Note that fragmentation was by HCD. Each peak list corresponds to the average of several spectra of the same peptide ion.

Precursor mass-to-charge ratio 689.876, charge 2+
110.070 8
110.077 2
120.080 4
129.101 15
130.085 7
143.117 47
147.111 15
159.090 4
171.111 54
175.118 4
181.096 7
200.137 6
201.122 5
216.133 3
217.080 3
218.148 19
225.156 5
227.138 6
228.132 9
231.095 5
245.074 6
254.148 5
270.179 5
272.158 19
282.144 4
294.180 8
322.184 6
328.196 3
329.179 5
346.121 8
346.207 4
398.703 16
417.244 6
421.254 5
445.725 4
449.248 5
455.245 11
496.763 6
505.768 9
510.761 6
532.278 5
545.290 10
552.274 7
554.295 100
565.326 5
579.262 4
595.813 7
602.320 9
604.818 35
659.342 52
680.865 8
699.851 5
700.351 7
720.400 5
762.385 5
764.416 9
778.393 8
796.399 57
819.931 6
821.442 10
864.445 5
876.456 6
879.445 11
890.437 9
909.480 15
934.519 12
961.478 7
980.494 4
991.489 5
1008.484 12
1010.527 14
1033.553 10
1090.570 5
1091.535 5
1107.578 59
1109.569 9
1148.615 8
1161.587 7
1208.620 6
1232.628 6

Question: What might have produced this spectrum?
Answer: GITPTLHGGQAQAK (confident)

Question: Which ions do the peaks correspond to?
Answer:
  110.07 immonium H
  129.10 y1-H2O
  130.09 y1-NH3
  143.12 a2
  147.11 y1
  171.11 b2
  200.14 y2-H2O
  201.12 y2-NH3
  218.15 y2
  254.15 b3-H2O
  272.16 b3
  328.20 y3-H2O
  329.18 y3-NH3
  346.21 y3
  398.70 y8++
  417.24 y4
  449.25 internal PTLH
  455.25 y9++
  496.76 y10-H2O++
  505.77 y10++
  554.30 y11++
  565.33 b6-H2O
  595.81 y12-H2O++
  602.32 y6
  604.82 y12++
  659.34 y7
  680.87 precursor-H2O++
  720.40 b7
  796.40 y8
  909.48 y9
  1010.53 y10
  1107.58 y11
  1161.59 b12
  1208.62 y12
  1232.63 b13

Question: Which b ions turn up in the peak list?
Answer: b2, b3, b7, b12 and b13.

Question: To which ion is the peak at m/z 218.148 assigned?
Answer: The peak at m/z 218.148 belongs to y2, i.e. the last 2 residues (AK), charge 1+.

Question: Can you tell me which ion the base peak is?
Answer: The ion observed at m/z 554.295 is y11++. It represents the last 11 residues (PTLHGGQAQAK), charge 2+.

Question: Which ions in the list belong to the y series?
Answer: y1, y2, y3, y4, y6, y7, y8, y9, y10, y11 and y12.